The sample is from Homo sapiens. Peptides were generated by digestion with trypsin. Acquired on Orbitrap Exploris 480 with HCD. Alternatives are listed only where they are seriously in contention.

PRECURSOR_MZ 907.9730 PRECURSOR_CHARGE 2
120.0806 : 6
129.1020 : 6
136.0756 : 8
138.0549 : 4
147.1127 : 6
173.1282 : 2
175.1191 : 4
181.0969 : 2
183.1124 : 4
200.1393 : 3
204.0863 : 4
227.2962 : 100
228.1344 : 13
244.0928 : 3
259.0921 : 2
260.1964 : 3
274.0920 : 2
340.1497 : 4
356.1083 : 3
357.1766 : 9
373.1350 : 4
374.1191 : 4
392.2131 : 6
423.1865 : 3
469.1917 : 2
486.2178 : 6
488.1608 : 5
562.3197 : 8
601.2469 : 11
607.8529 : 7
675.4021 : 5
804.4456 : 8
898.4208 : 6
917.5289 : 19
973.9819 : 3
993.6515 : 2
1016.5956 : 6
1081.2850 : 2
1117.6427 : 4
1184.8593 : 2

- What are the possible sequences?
  * LNEEDPTVLELGITGSK - 0.99

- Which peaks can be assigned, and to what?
  917.5289 (y9), 228.1344 (b2), 601.2469 (b5), 357.1766 (b3), 804.4456 (y8), 562.3197 (y6), 607.8529 (y12++), 1016.5956 (y10), 147.1127 (y1), 898.4208 (b8), 129.1020 (y1-H2O), 486.2178 (b4), 392.2131 (y4), 675.4021 (y7), 488.1608 (NEED internal), 1117.6427 (y11), 340.1497 (b3-NH3), 374.1191 (EED internal), 373.1350 (NEE internal), 244.0928 (NE internal), 200.1393 (a2), 356.1083 (EED-H2O internal), 469.1917 (b4-NH3), 259.0921 (EE internal)